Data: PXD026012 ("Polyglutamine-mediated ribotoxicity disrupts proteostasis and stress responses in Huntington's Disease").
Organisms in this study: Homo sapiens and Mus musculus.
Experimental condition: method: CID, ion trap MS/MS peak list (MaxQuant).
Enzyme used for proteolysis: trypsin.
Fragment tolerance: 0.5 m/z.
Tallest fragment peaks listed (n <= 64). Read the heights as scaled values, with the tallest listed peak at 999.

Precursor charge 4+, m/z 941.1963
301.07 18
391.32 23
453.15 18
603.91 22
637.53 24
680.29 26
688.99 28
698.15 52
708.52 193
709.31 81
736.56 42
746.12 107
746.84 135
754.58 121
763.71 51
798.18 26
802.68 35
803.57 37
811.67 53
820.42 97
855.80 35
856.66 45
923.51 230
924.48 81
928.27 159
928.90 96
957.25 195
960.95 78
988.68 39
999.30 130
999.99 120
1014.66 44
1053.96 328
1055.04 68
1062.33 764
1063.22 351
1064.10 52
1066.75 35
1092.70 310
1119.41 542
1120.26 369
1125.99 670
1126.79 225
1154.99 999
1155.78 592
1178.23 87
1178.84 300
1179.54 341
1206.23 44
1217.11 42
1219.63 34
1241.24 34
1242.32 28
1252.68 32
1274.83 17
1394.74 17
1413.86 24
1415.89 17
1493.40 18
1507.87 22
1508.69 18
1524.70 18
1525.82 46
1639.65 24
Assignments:
  391.32 y3
  637.53 y5
  1066.75 y9
  1252.68 y11
  928.27 y16^2
  957.25 y17^2
  1062.33 y19^2
  1119.41 y20^2
  746.84 y20^3
  923.51 y25^3
  960.95 y26^3
  999.30 y27^3
  1053.96 y28^3
  1125.99 y30^3
  1154.99 y31^3
  1524.70 b14
  1179.54 b11-NH3
  708.52 y12^2 or y19^3
  1178.23 y32^3 or b11-H2O
Proposed peptides:
  NNASTDYDLSDKSINPLGGFVHYGEVTNDFVMLK as its M+1 isotope (90%)
Modifications: none | Calculated mass: 3759.7727 Da | Stretches of unproven order: N1-A3, T5-D6, S10-I14, P16-L17, G19-Y23, G24-E25, V26-D29, F30-V31, M32-K34